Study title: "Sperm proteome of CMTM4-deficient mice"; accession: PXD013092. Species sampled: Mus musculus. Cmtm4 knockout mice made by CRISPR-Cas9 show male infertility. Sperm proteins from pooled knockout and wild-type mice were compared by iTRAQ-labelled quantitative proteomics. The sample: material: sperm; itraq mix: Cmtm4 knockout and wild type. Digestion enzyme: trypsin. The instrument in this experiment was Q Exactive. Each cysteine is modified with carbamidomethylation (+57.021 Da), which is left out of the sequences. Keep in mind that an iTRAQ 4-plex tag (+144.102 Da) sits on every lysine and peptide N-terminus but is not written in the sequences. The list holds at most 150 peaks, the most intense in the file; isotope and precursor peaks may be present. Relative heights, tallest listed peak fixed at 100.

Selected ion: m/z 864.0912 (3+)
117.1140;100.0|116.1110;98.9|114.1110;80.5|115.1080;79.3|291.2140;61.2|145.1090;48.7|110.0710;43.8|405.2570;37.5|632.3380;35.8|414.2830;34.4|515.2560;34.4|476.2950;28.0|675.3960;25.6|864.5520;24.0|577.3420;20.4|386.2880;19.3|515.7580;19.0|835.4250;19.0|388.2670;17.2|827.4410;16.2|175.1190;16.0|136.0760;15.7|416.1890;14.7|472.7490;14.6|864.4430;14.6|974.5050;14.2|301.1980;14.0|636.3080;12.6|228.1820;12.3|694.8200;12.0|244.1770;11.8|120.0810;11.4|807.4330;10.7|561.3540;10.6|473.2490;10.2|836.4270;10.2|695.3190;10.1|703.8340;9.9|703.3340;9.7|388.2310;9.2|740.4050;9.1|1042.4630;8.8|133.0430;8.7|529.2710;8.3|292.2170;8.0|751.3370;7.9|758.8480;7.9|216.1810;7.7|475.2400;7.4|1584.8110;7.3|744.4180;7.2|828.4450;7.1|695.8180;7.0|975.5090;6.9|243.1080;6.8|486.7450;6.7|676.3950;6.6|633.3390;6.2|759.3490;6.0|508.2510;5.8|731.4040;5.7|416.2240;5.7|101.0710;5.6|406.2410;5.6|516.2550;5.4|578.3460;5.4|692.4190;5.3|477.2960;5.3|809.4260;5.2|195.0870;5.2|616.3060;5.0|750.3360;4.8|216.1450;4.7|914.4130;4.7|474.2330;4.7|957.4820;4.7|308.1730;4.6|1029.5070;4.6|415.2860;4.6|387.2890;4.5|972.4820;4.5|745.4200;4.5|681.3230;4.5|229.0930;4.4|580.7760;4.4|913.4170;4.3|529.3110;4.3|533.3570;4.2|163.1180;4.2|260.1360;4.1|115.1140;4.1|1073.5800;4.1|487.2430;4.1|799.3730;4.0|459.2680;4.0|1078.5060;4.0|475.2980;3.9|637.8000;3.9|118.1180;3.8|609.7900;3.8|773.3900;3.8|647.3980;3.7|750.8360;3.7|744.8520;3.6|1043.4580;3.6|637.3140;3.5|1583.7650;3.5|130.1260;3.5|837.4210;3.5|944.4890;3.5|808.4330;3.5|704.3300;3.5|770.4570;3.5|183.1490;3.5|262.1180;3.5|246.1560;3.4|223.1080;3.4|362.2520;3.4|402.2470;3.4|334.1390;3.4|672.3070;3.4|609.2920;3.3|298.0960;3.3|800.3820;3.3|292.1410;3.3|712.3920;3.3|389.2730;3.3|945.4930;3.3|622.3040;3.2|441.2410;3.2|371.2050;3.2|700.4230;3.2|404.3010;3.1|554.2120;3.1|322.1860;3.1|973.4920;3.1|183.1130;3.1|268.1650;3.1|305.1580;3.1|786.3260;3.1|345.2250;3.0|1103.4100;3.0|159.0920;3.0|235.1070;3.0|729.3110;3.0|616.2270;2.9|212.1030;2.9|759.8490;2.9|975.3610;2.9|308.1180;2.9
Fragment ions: no ion series assigned
Likeliest peptide: unknown